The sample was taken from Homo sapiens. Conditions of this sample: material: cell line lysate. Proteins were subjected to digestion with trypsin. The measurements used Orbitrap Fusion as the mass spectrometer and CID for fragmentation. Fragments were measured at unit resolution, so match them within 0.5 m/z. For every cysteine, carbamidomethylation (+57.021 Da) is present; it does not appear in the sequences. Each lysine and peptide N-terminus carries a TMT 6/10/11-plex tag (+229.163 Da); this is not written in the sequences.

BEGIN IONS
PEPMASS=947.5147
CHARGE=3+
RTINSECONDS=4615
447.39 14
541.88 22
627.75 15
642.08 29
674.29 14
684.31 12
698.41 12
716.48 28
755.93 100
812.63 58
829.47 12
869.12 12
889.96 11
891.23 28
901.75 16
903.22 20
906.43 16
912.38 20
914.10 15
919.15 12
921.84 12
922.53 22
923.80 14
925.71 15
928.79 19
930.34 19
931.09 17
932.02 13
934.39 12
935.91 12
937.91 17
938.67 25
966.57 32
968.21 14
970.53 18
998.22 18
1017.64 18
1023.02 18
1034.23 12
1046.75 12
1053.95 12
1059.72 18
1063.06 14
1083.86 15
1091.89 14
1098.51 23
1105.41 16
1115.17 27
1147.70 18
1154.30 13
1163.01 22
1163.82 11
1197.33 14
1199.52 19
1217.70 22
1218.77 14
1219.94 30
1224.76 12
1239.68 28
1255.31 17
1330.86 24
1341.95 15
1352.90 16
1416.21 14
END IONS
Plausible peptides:
1. GGLRPGSLDAEIDLLSSTLAELNGGR	near certain, 99%
Mods: only the fixed ones
Elemental formula: C118[13C]4H207N34[15N]O42
Precursor error: -0.7 ppm
Bonds covered: 10 of 25
Organism: Homo sapiens
Residues the ladder does not order: G1-L8, A10-E11, I12-D13, S17-T18, A20-L22, N23-R26
Matched peaks: b9²⁺ = 541.88, b11²⁺ = 642.08, y7-H2O or b12²⁺ = 698.41, y7 = 716.48, b13²⁺ = 755.93, b14²⁺ = 812.63, y8 = 829.47, b15²⁺ = 869.12, y18²⁺ = 937.91, y10 = 1017.64, y12 = 1217.70, y12 isotope = 1218.77, b22²⁺ = 1219.94, y13 = 1330.86